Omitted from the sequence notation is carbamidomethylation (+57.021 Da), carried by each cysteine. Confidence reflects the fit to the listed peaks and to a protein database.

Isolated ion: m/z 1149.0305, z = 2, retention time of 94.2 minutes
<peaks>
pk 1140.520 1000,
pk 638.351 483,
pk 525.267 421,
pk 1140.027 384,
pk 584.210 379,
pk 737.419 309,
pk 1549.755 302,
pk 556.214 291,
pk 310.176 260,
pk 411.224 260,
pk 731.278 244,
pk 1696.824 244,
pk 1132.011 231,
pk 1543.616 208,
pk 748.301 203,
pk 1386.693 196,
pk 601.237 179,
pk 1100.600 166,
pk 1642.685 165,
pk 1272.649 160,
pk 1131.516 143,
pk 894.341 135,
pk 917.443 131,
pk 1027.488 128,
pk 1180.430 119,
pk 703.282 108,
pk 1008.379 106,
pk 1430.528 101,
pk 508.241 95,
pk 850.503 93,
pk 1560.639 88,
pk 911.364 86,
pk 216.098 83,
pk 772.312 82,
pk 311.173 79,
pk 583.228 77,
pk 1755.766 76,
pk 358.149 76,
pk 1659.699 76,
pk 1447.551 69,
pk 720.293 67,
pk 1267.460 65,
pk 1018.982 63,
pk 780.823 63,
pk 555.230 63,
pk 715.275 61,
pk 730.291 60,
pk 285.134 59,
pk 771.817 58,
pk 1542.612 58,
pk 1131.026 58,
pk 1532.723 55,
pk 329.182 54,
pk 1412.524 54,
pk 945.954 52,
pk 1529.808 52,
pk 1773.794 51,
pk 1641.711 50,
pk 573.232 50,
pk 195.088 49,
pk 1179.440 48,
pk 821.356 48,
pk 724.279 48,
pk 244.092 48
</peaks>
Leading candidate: QDYGHFYNGDSYIVLNTYK
Assignment confidence: 99%
Molecular formula: C106H145N25O33
Mass error: +1.2 ppm
Share of listed intensity explained: 87%
Neutral mass: 2296.046 Da
Ion assignments: 310.176 y2 +YK | 411.224 y3 +T | 525.267 y4 +N | 638.351 y5 +L | 737.419 y6 +V | 850.503 y7 +I | 1100.600 y9 +SY | 1272.649 y11 +GD | 1386.693 y12 +N | 1549.755 y13 +Y | 1696.824 y14 +F | 917.443 y15++ +H | 945.954 y16++ +G | 1027.488 y17++ +Y | 244.092 b2 +QD | 601.237 b5 +YGH | 748.301 b6 +F | 911.364 b7 +Y | 1447.551 b12 | 724.279 b12++ | 1560.639 b13 +I | 780.823 b13++ | 1659.699 b14 +V | 508.241 y4-NH3 | 1532.723 y13-NH3 | 1018.982 y17-NH3++ | 583.228 b5-H2O | 584.210 b5-NH3 | 730.291 b6-H2O | 731.278 b6-NH3 | 894.341 b7-NH3 | 1008.379 b8-NH3 | 1179.440 b10-H2O | 1180.430 b10-NH3 | 1267.460 b11-NH3 | 1430.528 b12-NH3 | 715.275 b12-H2O++ | 1543.616 b13-NH3 | 771.817 b13-H2O++ | 772.312 b13-NH3++ | 1641.711 b14-H2O | 1642.685 b14-NH3 | 821.356 b14-H2O++ | 1755.766 b15-NH3 | 216.098 a2 | 1140.027 prec-H2O++ | 1140.520 prec-NH3++ | 195.088 internal GH | 285.134 internal HF | 311.173 internal LNT-H2O | 329.182 internal LNT | 358.149 internal YGH

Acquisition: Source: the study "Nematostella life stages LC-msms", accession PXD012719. The sample material stems from Nematostella vectensis. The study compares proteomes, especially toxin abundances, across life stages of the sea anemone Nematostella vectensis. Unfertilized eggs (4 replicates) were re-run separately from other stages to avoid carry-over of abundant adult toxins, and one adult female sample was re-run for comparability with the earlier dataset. Protein digestion was performed with trypsin. Fragmentation by HCD; spectra measured on Q Exactive.